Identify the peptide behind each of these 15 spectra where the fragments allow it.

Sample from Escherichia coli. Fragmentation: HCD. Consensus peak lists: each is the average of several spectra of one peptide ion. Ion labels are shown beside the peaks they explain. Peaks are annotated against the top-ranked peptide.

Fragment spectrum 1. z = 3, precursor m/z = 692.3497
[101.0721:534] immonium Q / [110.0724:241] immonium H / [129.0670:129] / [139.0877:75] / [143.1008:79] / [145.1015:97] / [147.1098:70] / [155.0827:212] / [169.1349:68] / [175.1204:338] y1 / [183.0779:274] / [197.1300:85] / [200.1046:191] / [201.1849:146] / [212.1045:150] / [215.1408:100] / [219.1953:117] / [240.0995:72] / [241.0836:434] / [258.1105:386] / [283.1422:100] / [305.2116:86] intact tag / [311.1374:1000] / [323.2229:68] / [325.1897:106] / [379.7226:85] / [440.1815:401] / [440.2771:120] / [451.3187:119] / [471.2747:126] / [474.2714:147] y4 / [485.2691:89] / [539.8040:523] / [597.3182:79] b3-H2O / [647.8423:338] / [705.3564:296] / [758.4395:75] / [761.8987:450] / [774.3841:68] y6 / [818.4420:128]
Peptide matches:
1. [iTRAQ8plex]-Q[Gln->pyro-Glu]AQEILDTDHYGLER, toss-up, 60%

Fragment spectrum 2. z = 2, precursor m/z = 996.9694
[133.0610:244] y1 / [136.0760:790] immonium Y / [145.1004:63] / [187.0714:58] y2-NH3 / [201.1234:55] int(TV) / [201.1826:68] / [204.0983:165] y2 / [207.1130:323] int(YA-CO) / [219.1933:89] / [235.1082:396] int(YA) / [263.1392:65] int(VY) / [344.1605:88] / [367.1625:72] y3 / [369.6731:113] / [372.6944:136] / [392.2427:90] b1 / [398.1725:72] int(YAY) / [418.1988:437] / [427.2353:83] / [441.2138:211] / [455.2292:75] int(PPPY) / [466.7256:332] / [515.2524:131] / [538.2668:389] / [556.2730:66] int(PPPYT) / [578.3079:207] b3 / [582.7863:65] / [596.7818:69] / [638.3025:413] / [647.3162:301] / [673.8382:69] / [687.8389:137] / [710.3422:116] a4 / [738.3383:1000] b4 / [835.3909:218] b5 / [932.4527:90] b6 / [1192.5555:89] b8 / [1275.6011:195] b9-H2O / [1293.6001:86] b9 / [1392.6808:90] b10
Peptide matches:
1. [iTRAQ8plex]-SGEC[Carbamidomethyl]PPPYTVYAYAN, near certain, 99%
Formula: C83[13C]7H129N20[15N]O28S | Theoretical neutral mass: 1991.9242 Da

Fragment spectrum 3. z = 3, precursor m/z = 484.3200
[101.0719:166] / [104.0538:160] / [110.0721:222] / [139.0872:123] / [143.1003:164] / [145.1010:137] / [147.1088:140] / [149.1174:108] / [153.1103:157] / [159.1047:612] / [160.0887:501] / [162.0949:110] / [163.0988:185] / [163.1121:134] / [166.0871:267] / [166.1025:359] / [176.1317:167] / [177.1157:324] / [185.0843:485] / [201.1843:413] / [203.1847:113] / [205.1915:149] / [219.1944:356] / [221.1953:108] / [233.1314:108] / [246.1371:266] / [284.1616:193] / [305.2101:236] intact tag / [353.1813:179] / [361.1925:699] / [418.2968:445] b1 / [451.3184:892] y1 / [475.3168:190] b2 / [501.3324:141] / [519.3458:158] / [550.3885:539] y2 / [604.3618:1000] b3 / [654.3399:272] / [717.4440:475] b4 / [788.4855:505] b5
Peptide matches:
1. [iTRAQ8plex]-LGELAIVK[iTRAQ8plex], near certain, 99%
Formula: C53[13C]14H119N15[15N]2O17 | Theoretical neutral mass: 1449.9380 Da

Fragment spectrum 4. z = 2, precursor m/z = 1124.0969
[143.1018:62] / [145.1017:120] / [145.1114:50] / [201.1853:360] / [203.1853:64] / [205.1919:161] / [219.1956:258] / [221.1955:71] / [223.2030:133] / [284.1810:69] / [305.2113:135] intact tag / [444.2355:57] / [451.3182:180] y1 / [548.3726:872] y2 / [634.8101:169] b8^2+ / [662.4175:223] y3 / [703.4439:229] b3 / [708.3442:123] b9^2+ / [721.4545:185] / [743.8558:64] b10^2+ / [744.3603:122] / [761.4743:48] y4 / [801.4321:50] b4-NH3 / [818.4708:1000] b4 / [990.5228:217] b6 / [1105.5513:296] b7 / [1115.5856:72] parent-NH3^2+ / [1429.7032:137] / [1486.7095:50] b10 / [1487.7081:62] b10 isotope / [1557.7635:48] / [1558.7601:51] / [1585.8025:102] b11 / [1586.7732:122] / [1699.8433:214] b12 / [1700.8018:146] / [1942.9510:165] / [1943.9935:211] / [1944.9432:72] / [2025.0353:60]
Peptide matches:
1. [iTRAQ8plex]-RLEN[Deamidated]GDDYFAVNPK[iTRAQ8plex], near certain, 99%
Formula: C86[13C]14H155N25[15N]2O31 | Theoretical neutral mass: 2246.1793 Da

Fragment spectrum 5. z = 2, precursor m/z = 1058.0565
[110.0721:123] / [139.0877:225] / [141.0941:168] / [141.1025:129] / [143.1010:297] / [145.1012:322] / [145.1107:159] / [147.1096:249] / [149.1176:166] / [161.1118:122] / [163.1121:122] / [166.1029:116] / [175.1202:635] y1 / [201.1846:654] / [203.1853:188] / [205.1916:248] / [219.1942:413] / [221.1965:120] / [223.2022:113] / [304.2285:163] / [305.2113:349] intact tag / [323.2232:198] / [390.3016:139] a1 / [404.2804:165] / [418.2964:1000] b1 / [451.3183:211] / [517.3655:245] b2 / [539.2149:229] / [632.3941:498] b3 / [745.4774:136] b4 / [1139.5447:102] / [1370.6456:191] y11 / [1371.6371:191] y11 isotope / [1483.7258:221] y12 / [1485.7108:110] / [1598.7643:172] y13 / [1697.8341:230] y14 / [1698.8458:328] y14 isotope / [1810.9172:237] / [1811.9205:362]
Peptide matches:
1. [iTRAQ8plex]-LVDITMTQNQITYDR, very likely, 90%
Formula: C84[13C]7H151N24[15N]O30S | Theoretical neutral mass: 2114.0985 Da

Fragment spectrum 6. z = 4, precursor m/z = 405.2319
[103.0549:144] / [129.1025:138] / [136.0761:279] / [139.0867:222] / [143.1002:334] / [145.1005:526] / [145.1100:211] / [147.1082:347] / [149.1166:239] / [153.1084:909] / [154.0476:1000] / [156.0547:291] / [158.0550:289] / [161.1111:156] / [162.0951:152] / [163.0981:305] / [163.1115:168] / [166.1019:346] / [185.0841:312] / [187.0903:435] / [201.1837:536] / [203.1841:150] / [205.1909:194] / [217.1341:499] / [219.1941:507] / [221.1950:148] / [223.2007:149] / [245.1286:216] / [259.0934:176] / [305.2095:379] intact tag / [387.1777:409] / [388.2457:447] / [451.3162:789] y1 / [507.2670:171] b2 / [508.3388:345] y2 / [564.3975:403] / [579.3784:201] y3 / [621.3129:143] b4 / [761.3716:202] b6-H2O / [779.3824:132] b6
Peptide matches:
1. [iTRAQ8plex]-SN[Deamidated]GGASFIAGK[iTRAQ8plex], near certain, 99%
Formula: C57[13C]14H116N18[15N]2O22 | Theoretical neutral mass: 1616.8983 Da

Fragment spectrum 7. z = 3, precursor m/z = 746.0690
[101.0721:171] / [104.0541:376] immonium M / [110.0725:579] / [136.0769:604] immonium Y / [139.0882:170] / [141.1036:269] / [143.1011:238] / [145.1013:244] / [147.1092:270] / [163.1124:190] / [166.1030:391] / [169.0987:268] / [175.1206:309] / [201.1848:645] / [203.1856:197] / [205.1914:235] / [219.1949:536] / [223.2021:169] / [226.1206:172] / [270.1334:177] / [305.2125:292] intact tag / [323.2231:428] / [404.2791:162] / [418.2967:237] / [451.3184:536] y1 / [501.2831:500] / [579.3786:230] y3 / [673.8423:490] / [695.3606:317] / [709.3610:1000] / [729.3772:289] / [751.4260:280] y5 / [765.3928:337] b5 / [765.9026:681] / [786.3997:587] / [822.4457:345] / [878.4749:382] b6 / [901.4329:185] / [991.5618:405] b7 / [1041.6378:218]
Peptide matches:
1. [iTRAQ8plex]-SVGC[Carbamidomethyl]GLLMYSLGDGAK[iTRAQ8plex], very likely, 90%
Formula: C83[13C]14H162N24[15N]2O29S2 | Theoretical neutral mass: 2235.1853 Da

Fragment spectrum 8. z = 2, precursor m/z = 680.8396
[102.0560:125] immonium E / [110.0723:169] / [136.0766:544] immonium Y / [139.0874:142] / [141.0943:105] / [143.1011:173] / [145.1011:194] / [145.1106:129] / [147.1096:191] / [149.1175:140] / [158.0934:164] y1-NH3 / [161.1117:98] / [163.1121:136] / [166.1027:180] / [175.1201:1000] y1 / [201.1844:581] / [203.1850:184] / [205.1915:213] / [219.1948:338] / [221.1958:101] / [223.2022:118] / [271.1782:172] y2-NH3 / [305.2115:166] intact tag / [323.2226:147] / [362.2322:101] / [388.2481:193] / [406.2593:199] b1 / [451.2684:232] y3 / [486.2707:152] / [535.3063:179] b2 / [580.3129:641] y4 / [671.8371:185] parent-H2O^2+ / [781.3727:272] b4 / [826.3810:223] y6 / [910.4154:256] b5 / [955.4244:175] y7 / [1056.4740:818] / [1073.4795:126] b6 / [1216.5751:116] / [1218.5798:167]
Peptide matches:
1. [iTRAQ8plex]-TEMDEYIR, near certain, 99%
Formula: C51[13C]7H93N14[15N]O20S | Theoretical neutral mass: 1359.6647 Da

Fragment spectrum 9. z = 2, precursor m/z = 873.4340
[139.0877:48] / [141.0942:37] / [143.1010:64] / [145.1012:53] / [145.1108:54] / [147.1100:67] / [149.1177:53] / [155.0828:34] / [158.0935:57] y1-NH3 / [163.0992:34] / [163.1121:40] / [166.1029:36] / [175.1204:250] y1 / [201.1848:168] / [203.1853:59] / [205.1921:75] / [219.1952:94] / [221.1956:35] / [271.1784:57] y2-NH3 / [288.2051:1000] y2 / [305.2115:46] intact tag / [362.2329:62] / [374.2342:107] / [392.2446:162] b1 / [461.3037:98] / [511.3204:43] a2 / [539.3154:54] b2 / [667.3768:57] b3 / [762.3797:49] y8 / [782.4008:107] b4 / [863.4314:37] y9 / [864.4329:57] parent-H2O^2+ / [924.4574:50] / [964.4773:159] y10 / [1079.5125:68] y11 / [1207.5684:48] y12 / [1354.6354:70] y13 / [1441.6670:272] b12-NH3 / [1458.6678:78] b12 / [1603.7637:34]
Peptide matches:
1. [iTRAQ8plex]-SFQDTTGSGTGDLR, near certain, 99%
Formula: C65[13C]7H116N21[15N]O28 | Theoretical neutral mass: 1744.8535 Da

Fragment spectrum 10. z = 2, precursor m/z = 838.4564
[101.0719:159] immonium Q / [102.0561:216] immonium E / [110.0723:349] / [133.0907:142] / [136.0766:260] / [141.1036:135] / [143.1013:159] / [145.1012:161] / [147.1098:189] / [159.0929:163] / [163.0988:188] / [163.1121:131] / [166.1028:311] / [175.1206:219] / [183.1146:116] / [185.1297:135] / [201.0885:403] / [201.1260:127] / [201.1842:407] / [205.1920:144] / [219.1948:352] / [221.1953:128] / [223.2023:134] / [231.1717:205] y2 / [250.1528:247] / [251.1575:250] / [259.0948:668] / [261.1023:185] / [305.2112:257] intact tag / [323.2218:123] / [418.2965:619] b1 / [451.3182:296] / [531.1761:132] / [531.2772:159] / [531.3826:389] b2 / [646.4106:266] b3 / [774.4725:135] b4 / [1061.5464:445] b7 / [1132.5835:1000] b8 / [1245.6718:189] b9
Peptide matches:
1. [iTRAQ8plex]-LIDQGDDAIAEVL, near certain, 99%
Formula: C66[13C]7H122N17[15N]O26 | Theoretical neutral mass: 1674.8983 Da

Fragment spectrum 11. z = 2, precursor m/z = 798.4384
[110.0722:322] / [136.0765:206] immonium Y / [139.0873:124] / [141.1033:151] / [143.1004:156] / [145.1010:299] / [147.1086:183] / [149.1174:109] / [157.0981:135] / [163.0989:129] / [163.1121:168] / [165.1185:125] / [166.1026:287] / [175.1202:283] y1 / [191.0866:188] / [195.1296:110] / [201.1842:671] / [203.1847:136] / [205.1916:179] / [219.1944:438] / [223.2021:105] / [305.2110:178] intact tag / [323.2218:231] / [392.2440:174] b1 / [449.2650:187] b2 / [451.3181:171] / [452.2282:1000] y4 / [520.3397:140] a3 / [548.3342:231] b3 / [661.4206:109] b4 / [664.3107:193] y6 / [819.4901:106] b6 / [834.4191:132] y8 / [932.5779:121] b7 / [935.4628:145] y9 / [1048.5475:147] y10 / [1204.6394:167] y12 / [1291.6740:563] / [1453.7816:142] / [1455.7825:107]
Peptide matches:
1. [iTRAQ8plex]-SGVLTGLPDGYGR, near certain, 99%
Formula: C63[13C]7H114N19[15N]O22 | Theoretical neutral mass: 1594.8622 Da

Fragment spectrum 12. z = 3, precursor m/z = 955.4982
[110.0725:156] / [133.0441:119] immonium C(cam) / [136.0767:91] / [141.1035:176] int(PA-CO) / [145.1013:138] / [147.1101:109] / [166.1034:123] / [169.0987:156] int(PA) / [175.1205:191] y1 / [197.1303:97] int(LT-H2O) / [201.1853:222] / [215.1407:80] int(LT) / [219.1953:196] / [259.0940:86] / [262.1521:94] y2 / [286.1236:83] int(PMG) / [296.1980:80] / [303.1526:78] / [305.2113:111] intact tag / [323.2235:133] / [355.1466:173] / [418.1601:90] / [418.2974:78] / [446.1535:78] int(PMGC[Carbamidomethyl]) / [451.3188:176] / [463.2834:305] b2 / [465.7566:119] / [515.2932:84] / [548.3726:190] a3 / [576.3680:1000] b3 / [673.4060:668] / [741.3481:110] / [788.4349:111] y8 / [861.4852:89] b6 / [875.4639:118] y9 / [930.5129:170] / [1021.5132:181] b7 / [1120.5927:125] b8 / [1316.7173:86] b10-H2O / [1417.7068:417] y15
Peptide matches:
1. [iTRAQ8plex]-SAIPMGC[Carbamidomethyl]VLTLPATGSESN[Deamidated]AGAVISR, very likely, 90%
Formula: C114[13C]7H206N33[15N]O41S2 | Theoretical neutral mass: 2863.4726 Da

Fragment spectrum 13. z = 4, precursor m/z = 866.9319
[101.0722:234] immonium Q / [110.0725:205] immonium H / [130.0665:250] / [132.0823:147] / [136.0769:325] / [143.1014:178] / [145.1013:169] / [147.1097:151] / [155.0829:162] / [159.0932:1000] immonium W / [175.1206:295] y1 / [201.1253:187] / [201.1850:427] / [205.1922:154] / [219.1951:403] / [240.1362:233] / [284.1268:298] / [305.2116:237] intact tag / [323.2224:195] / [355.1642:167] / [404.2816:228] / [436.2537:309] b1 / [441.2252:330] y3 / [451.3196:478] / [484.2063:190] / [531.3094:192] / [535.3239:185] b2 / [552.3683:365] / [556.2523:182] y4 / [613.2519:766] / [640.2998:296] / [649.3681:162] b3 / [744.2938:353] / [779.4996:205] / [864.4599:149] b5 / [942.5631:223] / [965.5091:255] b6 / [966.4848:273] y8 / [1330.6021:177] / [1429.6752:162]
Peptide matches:
1. [iTRAQ8plex]-MVNTNTWQTSLSLQSFNLEVPVDDHER, very likely, 90%
Formula: C143[13C]7H234N41[15N]O50S | Theoretical neutral mass: 3463.6985 Da

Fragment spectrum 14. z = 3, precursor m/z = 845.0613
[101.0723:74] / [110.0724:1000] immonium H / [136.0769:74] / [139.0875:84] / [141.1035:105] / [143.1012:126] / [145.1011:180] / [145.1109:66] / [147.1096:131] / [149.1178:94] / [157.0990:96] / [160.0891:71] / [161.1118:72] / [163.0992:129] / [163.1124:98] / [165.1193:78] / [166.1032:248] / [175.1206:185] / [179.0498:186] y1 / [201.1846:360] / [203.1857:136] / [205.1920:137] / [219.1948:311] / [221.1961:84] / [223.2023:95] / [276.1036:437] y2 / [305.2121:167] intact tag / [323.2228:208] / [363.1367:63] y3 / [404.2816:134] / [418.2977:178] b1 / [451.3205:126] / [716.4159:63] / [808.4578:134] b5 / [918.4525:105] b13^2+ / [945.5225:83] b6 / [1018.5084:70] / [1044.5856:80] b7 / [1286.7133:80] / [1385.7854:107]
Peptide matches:
1. [iTRAQ8plex]-LAFGDHVHC[Carbamidomethyl]FFAEPTHSPC[Carbamidomethyl], very likely, 90%
Formula: C107[13C]7H161N30[15N]O31S2 | Theoretical neutral mass: 2532.1621 Da

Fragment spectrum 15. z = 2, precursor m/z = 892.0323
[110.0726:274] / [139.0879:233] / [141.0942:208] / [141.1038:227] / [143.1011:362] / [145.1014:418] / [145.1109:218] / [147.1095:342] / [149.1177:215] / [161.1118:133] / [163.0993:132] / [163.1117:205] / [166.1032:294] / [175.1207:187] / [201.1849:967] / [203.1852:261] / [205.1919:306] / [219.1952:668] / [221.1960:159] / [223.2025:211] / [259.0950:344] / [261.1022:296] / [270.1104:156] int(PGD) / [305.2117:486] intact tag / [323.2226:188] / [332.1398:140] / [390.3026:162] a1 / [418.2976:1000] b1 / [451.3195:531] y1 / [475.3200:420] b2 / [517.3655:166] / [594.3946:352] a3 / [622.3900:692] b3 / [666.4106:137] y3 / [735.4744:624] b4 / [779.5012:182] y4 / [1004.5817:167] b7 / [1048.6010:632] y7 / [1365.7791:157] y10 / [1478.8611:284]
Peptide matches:
1. [iTRAQ8plex]-LGFLPGDLSQK[iTRAQ8plex], near certain, 99%
Formula: C68[13C]14H135N19[15N]2O22 | Theoretical neutral mass: 1782.0501 Da